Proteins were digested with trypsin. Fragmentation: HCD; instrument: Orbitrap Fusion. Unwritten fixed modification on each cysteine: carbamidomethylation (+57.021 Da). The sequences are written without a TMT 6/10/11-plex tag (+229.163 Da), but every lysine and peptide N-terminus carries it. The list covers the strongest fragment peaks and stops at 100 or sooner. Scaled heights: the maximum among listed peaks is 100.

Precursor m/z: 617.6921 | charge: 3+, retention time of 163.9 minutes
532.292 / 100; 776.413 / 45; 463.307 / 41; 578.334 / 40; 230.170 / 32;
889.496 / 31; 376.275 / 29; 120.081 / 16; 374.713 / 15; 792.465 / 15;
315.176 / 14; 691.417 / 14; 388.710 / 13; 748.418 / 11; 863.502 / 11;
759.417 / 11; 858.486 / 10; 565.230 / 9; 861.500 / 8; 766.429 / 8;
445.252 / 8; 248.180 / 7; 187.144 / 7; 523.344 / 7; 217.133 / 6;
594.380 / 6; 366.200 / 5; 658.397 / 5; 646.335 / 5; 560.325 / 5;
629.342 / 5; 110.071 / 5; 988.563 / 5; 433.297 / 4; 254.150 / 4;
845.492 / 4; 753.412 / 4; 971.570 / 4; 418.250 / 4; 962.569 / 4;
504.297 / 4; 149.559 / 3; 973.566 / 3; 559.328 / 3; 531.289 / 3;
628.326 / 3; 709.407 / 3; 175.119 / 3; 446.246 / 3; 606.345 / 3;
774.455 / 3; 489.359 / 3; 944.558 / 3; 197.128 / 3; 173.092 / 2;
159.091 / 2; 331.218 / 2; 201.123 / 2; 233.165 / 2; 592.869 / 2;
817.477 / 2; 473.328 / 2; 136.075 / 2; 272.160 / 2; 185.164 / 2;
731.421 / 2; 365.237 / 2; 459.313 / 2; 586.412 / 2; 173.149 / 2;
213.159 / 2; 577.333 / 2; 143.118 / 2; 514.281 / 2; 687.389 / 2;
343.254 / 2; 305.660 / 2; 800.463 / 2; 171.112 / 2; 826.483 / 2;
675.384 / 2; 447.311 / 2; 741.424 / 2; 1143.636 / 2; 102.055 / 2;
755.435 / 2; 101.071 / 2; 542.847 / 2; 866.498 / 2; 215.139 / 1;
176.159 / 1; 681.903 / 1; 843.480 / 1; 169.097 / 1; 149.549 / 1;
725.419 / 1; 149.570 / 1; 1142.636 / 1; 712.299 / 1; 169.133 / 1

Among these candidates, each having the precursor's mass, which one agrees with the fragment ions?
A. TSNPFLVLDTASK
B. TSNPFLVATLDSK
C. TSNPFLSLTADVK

Best fit: B

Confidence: 99%
Identified fragments: 532.292 = b3; 776.413 = b5; 463.307 = y2; 578.334 = y3; 230.170 = whole tag; 889.496 = b6; 376.275 = y1; 120.081 = imm. F; 792.465 = y5; 691.417 = y4; 748.418 = a5; 863.502 = y6; 861.500 = a6; 187.144 = int TL-CO; 560.325 = y3-H2O; 629.342 = b4; 988.563 = b7; 254.150 = int VAT-H2O; 845.492 = y6-H2O; 418.250 = b2; 962.569 = y7; 504.297 = a3; 774.455 = y5-H2O; 944.558 = y7-H2O; 197.128 = int TL-H2O; 173.092 = int AT; 331.218 = b1; 272.160 = int VAT; 185.164 = int LV-CO; 213.159 = int LV; 143.118 = int VA-CO; 514.281 = b3-H2O; 171.112 = int VA; 1143.636 = b9-H2O isotope; 215.139 = int TL; 1142.636 = b9-H2O